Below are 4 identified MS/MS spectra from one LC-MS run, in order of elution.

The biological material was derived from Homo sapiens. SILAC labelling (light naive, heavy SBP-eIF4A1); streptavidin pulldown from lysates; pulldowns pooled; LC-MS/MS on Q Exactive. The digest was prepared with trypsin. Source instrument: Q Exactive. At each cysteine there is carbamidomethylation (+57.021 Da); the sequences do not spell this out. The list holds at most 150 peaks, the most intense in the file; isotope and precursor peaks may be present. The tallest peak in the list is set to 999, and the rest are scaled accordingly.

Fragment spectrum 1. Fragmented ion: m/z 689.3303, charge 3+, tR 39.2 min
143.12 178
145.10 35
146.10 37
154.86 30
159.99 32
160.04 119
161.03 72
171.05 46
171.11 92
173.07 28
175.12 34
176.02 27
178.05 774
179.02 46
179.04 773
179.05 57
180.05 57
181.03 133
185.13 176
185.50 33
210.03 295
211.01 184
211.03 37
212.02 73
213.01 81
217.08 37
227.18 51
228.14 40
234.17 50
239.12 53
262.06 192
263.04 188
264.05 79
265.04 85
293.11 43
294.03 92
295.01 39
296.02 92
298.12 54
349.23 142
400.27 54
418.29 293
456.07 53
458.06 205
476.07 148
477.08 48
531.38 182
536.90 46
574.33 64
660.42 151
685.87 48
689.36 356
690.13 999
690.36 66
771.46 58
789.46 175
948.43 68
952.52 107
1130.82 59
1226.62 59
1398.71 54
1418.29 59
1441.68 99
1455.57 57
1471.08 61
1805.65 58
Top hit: VASETHSEGSEYEELPK[Label:13C(6)15N(2)]R[Label:13C(6)15N(4)] (confidence 90%)
Mods: a heavy SILAC label on K17 and a heavy SILAC label on R18; Molecular formula: C74[13C]12H134N18[15N]6O34; Backbone bonds with an ion: 8 of 17; Residues the ladder does not order: V1-A2, S3-H6, S7-E11, P16-K17
Peak assignments: 143.12: a2, 171.11: b2, 185.13: y1, 418.29: y3, 531.38: y4, 660.42: y5, 789.46: y6, 948.43: y16^2, 952.52: y7, 1441.68: y12

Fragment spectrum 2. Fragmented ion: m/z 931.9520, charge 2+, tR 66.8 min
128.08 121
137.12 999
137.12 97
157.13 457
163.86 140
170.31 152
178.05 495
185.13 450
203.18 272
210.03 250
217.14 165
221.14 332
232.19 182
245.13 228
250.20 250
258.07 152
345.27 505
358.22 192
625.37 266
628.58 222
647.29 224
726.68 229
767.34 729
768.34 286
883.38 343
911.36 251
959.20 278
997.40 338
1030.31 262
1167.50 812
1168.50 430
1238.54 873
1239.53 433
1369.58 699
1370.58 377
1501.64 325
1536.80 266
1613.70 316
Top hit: K[Label:13C(6)15N(2)]LLMMAGIDDCYTSAR[Label:13C(6)15N(4)] (confidence 90%)
Mods: a heavy SILAC label on K1 and a heavy SILAC label on R16; Molecular formula: C65[13C]12H129N15[15N]6O25S3; Backbone bonds with an ion: 7 of 15; Residues the ladder does not order: K1-L2, L3-M4, G7-I8, C11-A15
Peak assignments: 185.13: y1, 217.14: internal LM-CO, 232.19: b2-H2O, 245.13: internal LM, 250.20: b2, 345.27: b3-H2O, 358.22: internal LLM, 625.37: b5, 767.34: y6, 768.34: y6 iso1, 997.40: y8, 1167.50: y10, 1168.50: y10 iso1, 1238.54: y11, 1369.58: y12, 1370.58: y12 iso1, 1613.70: y14

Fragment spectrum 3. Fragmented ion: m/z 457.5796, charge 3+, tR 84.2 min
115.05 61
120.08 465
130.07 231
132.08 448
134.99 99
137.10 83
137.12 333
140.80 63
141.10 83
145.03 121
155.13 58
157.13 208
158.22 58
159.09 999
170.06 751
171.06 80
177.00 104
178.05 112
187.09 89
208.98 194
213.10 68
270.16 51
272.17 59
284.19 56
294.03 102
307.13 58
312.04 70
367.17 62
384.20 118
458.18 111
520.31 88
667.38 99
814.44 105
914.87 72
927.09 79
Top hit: WALWFFK[Label:13C(6)15N(2)]NDK[Label:13C(6)15N(2)] (confidence 95%)
Mods: a heavy SILAC label on K7 and a heavy SILAC label on K10; Molecular formula: C57[13C]12H91N11[15N]4O14; Backbone bonds with an ion: 6 of 9; Residues the ladder does not order: W1-W4
Peak assignments: 120.08: imm. F, 137.12: y1-H2O, 155.13: y1, 159.09: imm. W, 270.16: y2, 367.17: y3-NH3, 384.20: y3, 520.31: y4, 667.38: y5, 814.44: y6

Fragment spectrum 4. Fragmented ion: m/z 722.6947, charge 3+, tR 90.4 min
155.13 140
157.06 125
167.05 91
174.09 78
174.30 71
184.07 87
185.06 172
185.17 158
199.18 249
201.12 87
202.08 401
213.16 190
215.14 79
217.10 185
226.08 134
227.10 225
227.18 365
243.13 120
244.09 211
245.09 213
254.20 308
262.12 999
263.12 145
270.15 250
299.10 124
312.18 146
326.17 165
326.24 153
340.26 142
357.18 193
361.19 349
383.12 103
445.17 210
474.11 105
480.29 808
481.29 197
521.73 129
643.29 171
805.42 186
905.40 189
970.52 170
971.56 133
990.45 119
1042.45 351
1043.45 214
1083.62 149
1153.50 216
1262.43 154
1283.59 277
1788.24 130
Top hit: SNNEIILVLQHFDNCVDK[Label:13C(6)15N(2)] (confidence 90%)
Mods: a heavy SILAC label on K18; Molecular formula: C87[13C]6H148N24[15N]2O31S; Backbone bonds with an ion: 8 of 17; Residues the ladder does not order: S1-N2, N3-E4, I5-V8, L9-Q10, F12-D13, N14-V16
Peak assignments: 155.13: y1, 174.09: a2, 184.07: b2-H2O, 185.06: b2-NH3, 202.08: b2, 270.15: y2, 299.10: b3-NH3, 326.24: internal ILV, 340.26: internal IIL, 357.18: internal NEI, 445.17: b4, 521.73: y8^2, 643.29: y5, 905.40: y7, 1042.45: y8, 1043.45: y8 iso1, 1283.59: y10